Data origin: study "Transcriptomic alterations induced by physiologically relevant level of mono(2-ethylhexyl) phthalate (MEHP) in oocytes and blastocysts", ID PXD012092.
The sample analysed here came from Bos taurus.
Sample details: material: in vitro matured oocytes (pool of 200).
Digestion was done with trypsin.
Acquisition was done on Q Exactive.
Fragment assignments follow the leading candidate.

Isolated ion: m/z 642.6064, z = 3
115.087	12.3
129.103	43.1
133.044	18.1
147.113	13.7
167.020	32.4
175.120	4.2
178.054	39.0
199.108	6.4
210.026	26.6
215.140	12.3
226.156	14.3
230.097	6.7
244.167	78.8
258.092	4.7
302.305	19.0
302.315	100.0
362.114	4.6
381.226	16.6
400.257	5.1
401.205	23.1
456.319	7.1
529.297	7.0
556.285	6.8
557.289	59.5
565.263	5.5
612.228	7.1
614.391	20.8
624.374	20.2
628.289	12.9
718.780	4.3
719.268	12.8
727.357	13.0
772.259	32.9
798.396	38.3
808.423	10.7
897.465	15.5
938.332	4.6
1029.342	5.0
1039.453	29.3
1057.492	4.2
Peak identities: 129.103 y(1)-H2O; 133.044 imm. C(cam); 147.113 y(1); 381.226 y(3); 612.228 b(5); 628.289 y(5); 727.357 y(6); 772.259 b(6); 798.396 y(7); 897.465 y(8); 1029.342 b(8); 1057.492 y(9)
Sequence: HEDTEC[Carbamidomethyl]PC[Carbamidomethyl]VAVSC[Carbamidomethyl]PHK 95%
Modified residues: carbamidomethylation on C6, carbamidomethylation on C8 and carbamidomethylation on C13
Formula: C77H120N24O28S3
Calculated mass: 1924.7866 Da
Precursor mass error: +5.6 ppm
Bonds covered: 9 of 15
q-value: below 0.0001
Taxon: Bos taurus
Neutral mass: 1924.797 Da